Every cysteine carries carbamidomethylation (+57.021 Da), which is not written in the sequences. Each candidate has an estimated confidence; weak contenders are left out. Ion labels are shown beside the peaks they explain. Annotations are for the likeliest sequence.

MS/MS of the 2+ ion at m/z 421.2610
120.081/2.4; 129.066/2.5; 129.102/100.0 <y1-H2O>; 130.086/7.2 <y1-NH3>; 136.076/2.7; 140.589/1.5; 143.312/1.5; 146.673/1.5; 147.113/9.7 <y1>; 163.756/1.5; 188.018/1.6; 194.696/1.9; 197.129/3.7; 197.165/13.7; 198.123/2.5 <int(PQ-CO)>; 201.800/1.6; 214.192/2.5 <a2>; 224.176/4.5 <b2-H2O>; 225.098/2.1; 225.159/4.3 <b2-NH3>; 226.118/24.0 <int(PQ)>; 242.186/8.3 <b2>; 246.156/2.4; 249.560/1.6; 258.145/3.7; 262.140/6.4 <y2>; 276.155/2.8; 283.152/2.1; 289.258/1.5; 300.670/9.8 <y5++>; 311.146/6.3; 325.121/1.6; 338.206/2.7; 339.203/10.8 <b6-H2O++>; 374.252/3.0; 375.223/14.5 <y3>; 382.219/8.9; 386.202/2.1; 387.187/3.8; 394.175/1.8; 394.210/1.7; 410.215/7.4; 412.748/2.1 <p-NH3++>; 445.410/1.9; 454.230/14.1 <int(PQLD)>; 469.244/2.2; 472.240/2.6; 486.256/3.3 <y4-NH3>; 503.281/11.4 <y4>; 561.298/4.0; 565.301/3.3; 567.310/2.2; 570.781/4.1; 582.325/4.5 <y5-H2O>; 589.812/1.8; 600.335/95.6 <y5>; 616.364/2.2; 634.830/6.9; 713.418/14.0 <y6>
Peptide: KLPQLDK, probability 99%
Mods: none
Elemental formula: C38H68N10O11
Calculated monoisotopic mass: 840.5069 Da
Mass error: +0.6 ppm
Cleavages seen: 6 of 6
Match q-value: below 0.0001
Protein: [histone H3]-lysine(4) N-trimethyltransferase (LOC113503142, A0A7E5WK94)
Position in protein: 561-567

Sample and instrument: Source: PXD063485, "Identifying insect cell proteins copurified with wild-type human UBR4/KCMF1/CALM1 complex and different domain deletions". Organism: Trichoplusia ni. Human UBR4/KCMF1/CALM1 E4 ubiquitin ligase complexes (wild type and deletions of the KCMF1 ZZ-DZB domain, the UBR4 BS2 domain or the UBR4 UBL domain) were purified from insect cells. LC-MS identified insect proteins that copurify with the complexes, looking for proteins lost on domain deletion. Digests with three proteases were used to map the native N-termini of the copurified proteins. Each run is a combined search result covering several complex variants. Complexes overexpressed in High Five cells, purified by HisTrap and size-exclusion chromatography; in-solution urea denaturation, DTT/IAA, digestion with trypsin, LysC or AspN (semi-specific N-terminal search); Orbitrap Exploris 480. Sample details: strain: High Five cells; material: purified recombinant human UBR4/KCMF1/CALM1 complex with copurified insect proteins; extract: HisTrap affinity and size-exclusion purification. For digestion, trypsin was used. Mass spectrometer Orbitrap Exploris 480, fragmentation HCD.